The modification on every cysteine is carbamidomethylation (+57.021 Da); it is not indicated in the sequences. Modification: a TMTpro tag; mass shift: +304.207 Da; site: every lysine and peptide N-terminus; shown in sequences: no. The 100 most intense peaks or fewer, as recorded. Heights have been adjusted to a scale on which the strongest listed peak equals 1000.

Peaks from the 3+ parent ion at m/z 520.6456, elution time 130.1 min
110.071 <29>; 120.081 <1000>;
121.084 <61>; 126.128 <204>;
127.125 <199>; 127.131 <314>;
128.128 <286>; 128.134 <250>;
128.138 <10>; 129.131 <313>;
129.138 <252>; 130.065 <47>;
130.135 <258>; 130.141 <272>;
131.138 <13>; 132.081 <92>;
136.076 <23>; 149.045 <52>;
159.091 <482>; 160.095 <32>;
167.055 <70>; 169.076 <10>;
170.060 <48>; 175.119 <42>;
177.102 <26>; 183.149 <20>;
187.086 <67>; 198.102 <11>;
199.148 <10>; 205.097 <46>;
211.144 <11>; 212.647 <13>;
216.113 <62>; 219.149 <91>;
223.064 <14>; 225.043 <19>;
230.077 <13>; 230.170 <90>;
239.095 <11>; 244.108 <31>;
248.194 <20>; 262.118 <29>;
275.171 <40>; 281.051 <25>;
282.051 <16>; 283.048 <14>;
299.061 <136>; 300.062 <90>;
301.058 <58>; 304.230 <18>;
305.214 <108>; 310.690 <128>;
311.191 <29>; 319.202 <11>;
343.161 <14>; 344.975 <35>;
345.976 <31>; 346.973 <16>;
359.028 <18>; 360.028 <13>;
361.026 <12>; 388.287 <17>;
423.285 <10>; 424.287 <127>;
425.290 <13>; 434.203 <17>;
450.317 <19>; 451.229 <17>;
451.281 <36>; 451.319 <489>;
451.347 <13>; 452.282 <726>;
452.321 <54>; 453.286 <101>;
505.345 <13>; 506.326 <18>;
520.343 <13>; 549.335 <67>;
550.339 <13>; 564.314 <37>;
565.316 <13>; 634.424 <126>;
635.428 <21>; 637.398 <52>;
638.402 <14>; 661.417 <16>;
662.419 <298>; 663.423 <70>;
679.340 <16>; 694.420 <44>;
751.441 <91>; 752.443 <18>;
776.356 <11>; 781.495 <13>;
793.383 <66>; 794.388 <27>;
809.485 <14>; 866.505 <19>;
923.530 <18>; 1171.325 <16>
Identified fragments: 120.08 imm F | 121.08 imm F 13C | 126.13 tag reporter | 127.13 tag reporter | 127.13 tag reporter | 128.13 tag reporter | 128.13 tag reporter | 128.14 tag reporter | 129.13 tag reporter | 129.14 tag reporter | 130.14 tag reporter | 130.14 tag reporter | 131.14 tag reporter | 159.09 imm W | 160.10 imm W 13C | 177.10 internal FG-CO | 183.15 internal PL-CO | 205.10 internal FG | 211.14 internal PL | 216.11 internal GW-CO | 244.11 internal GW | 262.12 internal FGG | 305.21 intact tag | 310.69 y2-NH3(2+) | 311.19 y2-NH3(2+) 13C | 319.20 y2(2+) | 424.29 a1 | 425.29 a1 13C | 451.32 y1 | 452.28 b1 | 452.32 y1 13C | 453.29 b1 13C | 549.34 b2 | 550.34 b2 13C | 634.42 a3 | 635.43 a3 13C | 637.40 y2 | 638.40 y2 13C | 662.42 b3 | 663.42 b3 13C | 694.42 y3 | 751.44 y4 | 752.44 y4 13C | 781.50 a4 | 809.49 b4 | 866.51 b5 | 923.53 b6
Plausible peptides: {"FPLFGGWK": "confident"}
Chemical formula: C66[13C]14H116N12[15N]4O15
Calculated mass: 1558.9157 Da
Error: -0.5 ppm
Neutral mass: 1558.915 Da
Residues the ladder does not order: none

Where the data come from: The sample derives from Homo sapiens. Cardiomyocytes were lysed in SDS, reduced, alkylated, digested with trypsin, labelled with TMTpro, pooled and split into 20 high-pH fractions. FFPE heart tissue was digested label-free. Both were run on nanoLC C18 with Orbitrap Exploris 480 DDA. Digestion enzyme: trypsin. Acquisition: HCD on Orbitrap Exploris 480.